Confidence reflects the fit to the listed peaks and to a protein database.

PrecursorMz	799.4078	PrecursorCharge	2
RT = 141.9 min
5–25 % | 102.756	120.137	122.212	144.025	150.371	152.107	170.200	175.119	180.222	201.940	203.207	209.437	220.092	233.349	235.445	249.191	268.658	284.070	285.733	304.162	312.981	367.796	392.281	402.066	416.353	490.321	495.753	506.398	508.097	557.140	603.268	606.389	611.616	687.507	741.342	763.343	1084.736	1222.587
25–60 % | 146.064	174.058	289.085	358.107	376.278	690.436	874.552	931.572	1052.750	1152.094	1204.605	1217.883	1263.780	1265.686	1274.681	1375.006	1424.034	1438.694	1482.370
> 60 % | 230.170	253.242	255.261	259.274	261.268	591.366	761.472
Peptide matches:
- (ac)-MDSQYGIAVTNK(tmt): 99%
Precursor error: -0.6 ppm; Bonds covered: 9 of 11; Neutral mass: 1596.801 Da; Stretches of unproven order: S3-Y5
Explained peaks:
mz,ion
146.064,a1
174.058,b1
230.170,tag ion
289.085,b2
358.107,b3-18
376.278,y1
490.321,y2
591.366,y3
690.436,y4
761.472,y5
874.552,y6
931.572,y7

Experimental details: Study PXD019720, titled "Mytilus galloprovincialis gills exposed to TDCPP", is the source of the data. Sampled organism(s): Mytilus galloprovincialis. The sample: run type: fraction series; material: gills; mixed conditions: control, solvent control (acetone) and TDCPP 10 µg/L at 7 and 28 days; extract: high pH reversed-phase peptide fraction; fraction: fraction 3. Peptides were produced with trypsin as the protease. Measured on LTQ Orbitrap Elite.